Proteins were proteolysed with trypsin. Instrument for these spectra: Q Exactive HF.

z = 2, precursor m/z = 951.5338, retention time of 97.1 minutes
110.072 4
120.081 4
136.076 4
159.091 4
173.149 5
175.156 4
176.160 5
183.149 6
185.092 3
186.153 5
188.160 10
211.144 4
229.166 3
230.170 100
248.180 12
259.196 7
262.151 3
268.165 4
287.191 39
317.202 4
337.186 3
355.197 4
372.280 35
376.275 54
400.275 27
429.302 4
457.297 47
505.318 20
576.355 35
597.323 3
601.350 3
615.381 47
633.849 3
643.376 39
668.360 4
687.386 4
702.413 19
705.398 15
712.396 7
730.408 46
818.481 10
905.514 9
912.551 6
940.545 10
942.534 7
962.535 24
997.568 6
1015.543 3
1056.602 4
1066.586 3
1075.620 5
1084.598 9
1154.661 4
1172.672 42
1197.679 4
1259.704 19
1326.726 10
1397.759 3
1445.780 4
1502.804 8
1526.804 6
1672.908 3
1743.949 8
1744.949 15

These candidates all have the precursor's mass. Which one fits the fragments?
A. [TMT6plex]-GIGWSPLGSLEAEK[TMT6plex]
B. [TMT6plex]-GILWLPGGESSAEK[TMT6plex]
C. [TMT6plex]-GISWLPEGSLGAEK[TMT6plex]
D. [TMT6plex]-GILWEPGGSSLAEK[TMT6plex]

A, peptide [TMT6plex]-GIGWSPLGSLEAEK[TMT6plex].

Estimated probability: 0.99
Annotated peaks: cleaved tag at 230.17; y1 at 376.28; a4 at 615.38; b3 at 457.30; b5 at 730.41; y9 at 1172.67; b4 at 643.38; b1 at 287.19; y3 at 576.36; a2 at 372.28; b2 at 400.28; y7 at 962.54; y2 at 505.32; y10 at 1259.70; a5 at 702.41; y4 at 705.40; y5 at 818.48; b11 at 1326.73; b7 at 940.55; y6 at 905.51; b9 at 1084.60; y12 at 1502.80; p-H2O++ at 942.53; a1 at 259.20; b5-H2O at 712.40; b8 at 997.57; a7 at 912.55; internal-PL-CO at 183.15; b13 at 1526.80; y8 at 1075.62; internal-PL at 211.14; internal-SPLG at 355.20; a9 at 1056.60; y4-H2O at 687.39; b10 at 1197.68; y9-H2O at 1154.66; a3 at 429.30; internal-PLG at 268.17; imm(W) at 159.09; y11 at 1445.78; internal-PLGSLE at 597.32; b9-H2O at 1066.59; internal-SP at 185.09; b12 at 1397.76